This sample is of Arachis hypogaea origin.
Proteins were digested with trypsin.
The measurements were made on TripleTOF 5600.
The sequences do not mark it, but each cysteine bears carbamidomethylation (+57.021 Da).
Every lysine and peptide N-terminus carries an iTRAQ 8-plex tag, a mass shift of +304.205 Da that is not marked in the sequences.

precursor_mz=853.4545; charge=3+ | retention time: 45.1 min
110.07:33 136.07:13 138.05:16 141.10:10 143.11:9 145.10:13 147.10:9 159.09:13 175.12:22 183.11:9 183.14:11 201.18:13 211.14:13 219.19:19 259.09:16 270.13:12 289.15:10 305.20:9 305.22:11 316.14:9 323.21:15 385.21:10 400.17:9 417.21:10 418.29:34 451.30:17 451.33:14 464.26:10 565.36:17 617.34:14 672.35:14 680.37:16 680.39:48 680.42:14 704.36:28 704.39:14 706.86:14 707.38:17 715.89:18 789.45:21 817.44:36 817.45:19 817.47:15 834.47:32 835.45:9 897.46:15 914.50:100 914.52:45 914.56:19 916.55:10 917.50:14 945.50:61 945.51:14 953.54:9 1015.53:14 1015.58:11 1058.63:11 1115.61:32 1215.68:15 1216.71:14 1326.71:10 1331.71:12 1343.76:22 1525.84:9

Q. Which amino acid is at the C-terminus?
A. It is arginine (R).

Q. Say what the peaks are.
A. y1 175.12, y3 417.21, y5 617.34, y6 704.36, y8 914.50, y11 1215.68, b1 418.29, b2 565.36, b3 680.39, b4 817.45, b5 945.51, b7 1115.61, b10 2+ 715.89, y8-NH3 897.46, b5-H2O 2+ 464.26, b9-NH3 1326.71, b11-H2O 1525.84, a4 789.45, a5 917.50, internal-PISS 385.21

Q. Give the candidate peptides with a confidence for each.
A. LFDHQLGLDSLTPISSIQNR 0.99

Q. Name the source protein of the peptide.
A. UDP-sulfoquinovose synthase (SQD1, H9L6X4), residues 120 to 139 (not unique: other genes encoding it, 1).

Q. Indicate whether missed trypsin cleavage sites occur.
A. No.

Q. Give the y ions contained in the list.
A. y1, y3, y5, y6, y8 and y11.